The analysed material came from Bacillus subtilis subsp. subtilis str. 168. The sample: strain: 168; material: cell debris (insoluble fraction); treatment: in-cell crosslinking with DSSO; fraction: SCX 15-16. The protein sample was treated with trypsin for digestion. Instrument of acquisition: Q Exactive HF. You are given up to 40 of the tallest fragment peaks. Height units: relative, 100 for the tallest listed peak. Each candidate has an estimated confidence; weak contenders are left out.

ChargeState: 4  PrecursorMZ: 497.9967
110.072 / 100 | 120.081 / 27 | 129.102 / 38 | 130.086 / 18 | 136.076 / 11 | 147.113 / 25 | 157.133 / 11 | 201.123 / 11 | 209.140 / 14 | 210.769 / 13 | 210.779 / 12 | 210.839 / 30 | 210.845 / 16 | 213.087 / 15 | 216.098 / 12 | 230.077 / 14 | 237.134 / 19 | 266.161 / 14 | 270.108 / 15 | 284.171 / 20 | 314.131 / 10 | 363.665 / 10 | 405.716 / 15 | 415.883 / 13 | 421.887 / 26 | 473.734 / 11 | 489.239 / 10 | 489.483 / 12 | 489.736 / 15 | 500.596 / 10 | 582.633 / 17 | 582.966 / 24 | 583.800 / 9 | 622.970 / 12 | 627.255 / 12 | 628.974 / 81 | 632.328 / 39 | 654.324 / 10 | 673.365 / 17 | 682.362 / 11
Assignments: immonium H = 110.072 | immonium F = 120.081 | y1-18 = 129.102 | y1-17 = 130.086 | y1 = 147.113 | internal-VH-28 = 209.140 | internal-PD = 213.087 | a2 = 216.098 | internal-VH = 237.134 | y2-18 = 266.161 | internal-PDG = 270.108 | y2 = 284.171 | b5^2+ = 314.131 | b6^2+ = 363.665 | y6^2+ = 405.716 | y11^3+ = 421.887 | y13^3+ = 500.596 | y15^3+ = 582.633 | y15^3+ iso1 = 582.966 | y10^2+ = 583.800 | b5 = 627.255 | y11^2+ = 632.328 | y5 = 673.365
Call: NEM[Oxidation]VHVPDGIAHFLEHK
Certainty: 99%
Theoretical neutral mass: 1987.9574 Da; Error: +0.1 ppm; Explained intensity: 64%; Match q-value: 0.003; Protein: Uncharacterized zinc protease YmfH (ymfH, O31766); Organism: Bacillus subtilis; Residues whose order the peaks leave open: N1-E2, M3-V4, D8-A11, F13-E15